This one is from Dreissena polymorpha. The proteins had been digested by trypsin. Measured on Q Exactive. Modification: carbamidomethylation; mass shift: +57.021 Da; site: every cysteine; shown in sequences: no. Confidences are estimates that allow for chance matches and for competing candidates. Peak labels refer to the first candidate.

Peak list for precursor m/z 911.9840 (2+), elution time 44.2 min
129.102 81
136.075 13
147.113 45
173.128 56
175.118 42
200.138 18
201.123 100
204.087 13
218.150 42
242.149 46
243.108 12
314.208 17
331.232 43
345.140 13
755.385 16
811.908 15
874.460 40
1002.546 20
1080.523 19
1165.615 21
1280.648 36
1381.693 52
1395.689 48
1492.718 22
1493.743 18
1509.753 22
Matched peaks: 147.113 = y1 +K | 218.150 = y2 +A | 331.232 = y3 +L | 874.460 = y8 | 1002.546 = y9 +K | 1165.615 = y10 +Y | 1280.648 = y11 +D | 1381.693 = y12 +T | 1509.753 = y13 +Q | 755.385 = y13²⁺ | 201.123 = b2 +SL | 314.208 = b3 +I | 1492.718 = b13 | 129.102 = y1-H2O | 200.138 = y2-H2O | 173.128 = a2 | 242.149 = internal IQ | 243.108 = internal NQ | 345.140 = internal QTD | 136.075 = imm Y
Proposed sequence: SLIQTDYKNQTAELAK (0.99)
Modified residues: none
Formula: C79H131N21O28
Share of listed intensity explained: 82%
Backbone bonds with an ion: 10 of 15
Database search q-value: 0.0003
Measured neutral mass: 1821.953 Da
Stretches of unproven order: S1-L2, N9-E13